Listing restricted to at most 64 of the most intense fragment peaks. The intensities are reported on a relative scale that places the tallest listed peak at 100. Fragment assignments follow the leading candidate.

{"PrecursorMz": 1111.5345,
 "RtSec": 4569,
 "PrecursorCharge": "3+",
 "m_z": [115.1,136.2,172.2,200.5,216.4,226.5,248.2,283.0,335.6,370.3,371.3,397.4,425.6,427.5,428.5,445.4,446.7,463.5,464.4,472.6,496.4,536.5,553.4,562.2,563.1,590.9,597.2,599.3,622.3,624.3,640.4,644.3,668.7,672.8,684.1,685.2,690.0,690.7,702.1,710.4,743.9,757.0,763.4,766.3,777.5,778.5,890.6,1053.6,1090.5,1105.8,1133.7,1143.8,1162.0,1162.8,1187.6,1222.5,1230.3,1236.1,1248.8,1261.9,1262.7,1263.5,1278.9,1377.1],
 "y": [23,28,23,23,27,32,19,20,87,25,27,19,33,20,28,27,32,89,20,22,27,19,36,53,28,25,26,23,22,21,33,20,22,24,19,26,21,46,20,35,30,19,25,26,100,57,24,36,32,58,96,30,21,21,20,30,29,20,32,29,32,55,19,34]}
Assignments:
y_2 +TK: 248.2
y_3 +S: 335.6
y_4 +Q: 463.5
y_5 +V: 562.2
y_6 +Q: 690.7
y_7 +S: 777.5
y_8 +L: 890.6
y_10 +GW: 1133.7
y_11 +E: 1262.7
b_5: 496.4
b_6 +G: 553.4
b_7 +S: 640.4
b_10 +WYT: 1090.5
b_12 +AS: 1248.8
b_14++ +GP: 702.1
b_15++ +Q[+0.9840]: 766.3
b_23++: 1222.5
b_24++ +L: 1278.9
y_4-H2O: 445.4
b_7-H2O: 622.3
a_4: 397.4
p-H2O+++: 1105.8
imm(Y): 136.2
y_4 iso1: 464.4
y_7 iso1: 778.5
Best match: EASHAGSWYTASGPQ[+0.9840]LNAQLEGWLSQVQSTK, doubtful, 35% or EASHAGSWYTASGPQLNAQLEGWLSQVQSTK at M+1, doubtful, 25% or EASHAGSWYTASGPQLN[+0.9840]AQLEGWLSQVQSTK, doubtful, 20% or EASHAGSWYTASGPQLNAQ[+0.9840]LEGWLSQVQSTK, doubtful, 10%

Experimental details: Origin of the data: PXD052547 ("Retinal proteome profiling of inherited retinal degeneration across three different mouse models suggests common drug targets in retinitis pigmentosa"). The sample under study is from Mus musculus. The study profiles the retinal proteome of three inherited retinal degeneration mouse models (rd10, RhoP23H/WT and Rpe65 knockout) against age- and sex-matched wild-type mice to find shared disease pathways and drug targets in retinitis pigmentosa. Cohorts were raised at two institutions and measured in three facilities with data-dependent or data-independent acquisition. The runs here are P23H heterozygous retinas from one data-dependent acquisition cohort. The sample: material: retina; genotype: RhoP23H/WT heterozygous; health: retinitis pigmentosa model (autosomal dominant). The enzyme used for digestion was trypsin. Fragmentation was carried out by HCD, with Orbitrap Fusion Lumos as the instrument. Fragment m/z values are accurate only to about 0.5.